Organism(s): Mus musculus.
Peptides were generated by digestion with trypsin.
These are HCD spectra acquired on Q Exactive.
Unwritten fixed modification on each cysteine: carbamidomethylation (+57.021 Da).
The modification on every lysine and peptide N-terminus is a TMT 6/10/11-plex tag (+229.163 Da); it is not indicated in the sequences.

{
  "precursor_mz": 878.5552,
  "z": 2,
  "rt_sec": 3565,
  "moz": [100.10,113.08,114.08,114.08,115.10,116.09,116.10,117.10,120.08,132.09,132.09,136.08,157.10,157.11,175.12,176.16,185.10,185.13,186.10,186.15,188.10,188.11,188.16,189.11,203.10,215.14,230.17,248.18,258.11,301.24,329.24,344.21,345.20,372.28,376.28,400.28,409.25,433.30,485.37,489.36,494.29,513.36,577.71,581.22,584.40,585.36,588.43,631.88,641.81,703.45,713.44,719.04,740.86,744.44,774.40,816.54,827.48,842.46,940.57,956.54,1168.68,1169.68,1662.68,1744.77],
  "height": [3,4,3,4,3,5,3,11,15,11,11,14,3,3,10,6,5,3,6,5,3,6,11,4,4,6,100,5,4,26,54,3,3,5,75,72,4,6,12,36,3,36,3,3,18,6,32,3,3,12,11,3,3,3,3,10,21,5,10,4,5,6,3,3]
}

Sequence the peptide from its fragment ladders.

Precursor (2+) at m/z 878.5552: neutral mass 1755.096 Da.

From the C-terminus, the y series, with water plus one proton (19.018) as its origin:
y1 376.28: +357.26 = K(+229.16)
y2 489.36: +113.08 = L/I
y3 588.43: +99.07 = V
y4 703.45: +115.02 = D
y5 816.54: +113.09 = L/I
Subtracting the last y ion from MH+: 939.56 = a gap of unknown composition

b series, N-terminal end first, starting from the mass of a proton (1.007):
b1 329.24: +328.23 = V with the terminal +229.16
b2 400.28: +71.04 = A
b3 513.36: +113.08 = L/I
b4 584.40: +71.04 = A
b5 713.44: +129.04 = E
b6 827.48: +114.04 = N
b7 940.57: +113.09 = L/I
b9 1168.68: +228.11 = a mass that would fit D + L/I, or E + V, or M + P
Last b -> MH+ - H2O (whole peptide): 569.41 = a gap of unknown composition

The peptide VAIAENLLDVIK is the match, with a theoretical mass of 1755.091 Da. The steps do not tell L from I, so the letters chosen there are not shown by the ladders.

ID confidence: secure, 99%
Peak labels: int. AI (185.13); intact tag (230.17); a1 (301.24); b1 (329.24); a2 (372.28); y1 (376.28); b2 (400.28); a3 (485.37); y2 (489.36); b3 (513.36); b4 (584.40); y3 (588.43); y4 (703.45); b5 (713.44); y5 (816.54); b6 (827.48); b7 (940.57); b9 (1168.68); b9 iso1 (1169.68)